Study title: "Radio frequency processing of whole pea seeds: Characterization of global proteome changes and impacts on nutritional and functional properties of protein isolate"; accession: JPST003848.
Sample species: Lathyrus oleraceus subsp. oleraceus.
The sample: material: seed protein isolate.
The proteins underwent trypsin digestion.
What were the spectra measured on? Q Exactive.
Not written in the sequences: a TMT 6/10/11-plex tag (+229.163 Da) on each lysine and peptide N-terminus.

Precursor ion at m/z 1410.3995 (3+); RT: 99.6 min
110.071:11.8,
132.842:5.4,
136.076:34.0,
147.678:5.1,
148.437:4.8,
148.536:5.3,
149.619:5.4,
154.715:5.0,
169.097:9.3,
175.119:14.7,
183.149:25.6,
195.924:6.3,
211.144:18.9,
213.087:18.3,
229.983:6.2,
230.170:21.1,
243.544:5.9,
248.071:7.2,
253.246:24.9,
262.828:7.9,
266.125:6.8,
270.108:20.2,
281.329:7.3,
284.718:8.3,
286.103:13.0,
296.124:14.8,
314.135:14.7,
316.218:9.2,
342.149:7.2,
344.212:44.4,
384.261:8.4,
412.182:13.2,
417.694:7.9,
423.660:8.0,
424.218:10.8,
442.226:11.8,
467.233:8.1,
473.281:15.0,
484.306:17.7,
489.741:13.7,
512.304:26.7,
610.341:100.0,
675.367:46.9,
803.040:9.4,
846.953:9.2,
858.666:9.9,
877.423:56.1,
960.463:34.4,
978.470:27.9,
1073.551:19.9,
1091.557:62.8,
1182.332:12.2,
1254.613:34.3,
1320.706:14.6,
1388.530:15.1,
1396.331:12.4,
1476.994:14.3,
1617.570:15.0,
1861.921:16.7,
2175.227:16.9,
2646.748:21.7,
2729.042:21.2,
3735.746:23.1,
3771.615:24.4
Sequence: NPAYSDTLYVAPLIGPDTVSTMPDQALLAFIDHGAVAR
Conf.: highly likely, 90%
PTMs: only the fixed ones
Elemental formula: C188[13C]4H299N46[15N]O58S
Precursor mass error: +1.2 ppm
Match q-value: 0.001
Protein: Transaldolase (KIW84_036279, A0A9D5B6T3)
Protein positions: 345-382
Order taken from the database: P2-A3, S5-D6, V10-D32, G34-A37
Annotation:
m/z 610.341: y6
m/z 1091.557: b8
m/z 877.423: b6
m/z 675.367: b4
m/z 344.212: b1
m/z 960.463: b7-H2O
m/z 1254.613: b9
m/z 136.076: imm(Y)
m/z 978.470: b7
m/z 512.304: b3
m/z 183.149: internal-PL-CO
m/z 230.170: intact tag
m/z 270.108: internal-GPD
m/z 1073.551: b8-H2O
m/z 211.144: internal-PL
m/z 213.087: internal-PD
m/z 484.306: a3
m/z 473.281: y5
m/z 296.124: internal-PDT-H2O
m/z 314.135: internal-PDT
m/z 175.119: y1
m/z 412.182: internal-PDQA
m/z 110.071: imm(H)
m/z 169.097: internal-PA
m/z 316.218: a1
m/z 266.125: internal-HGA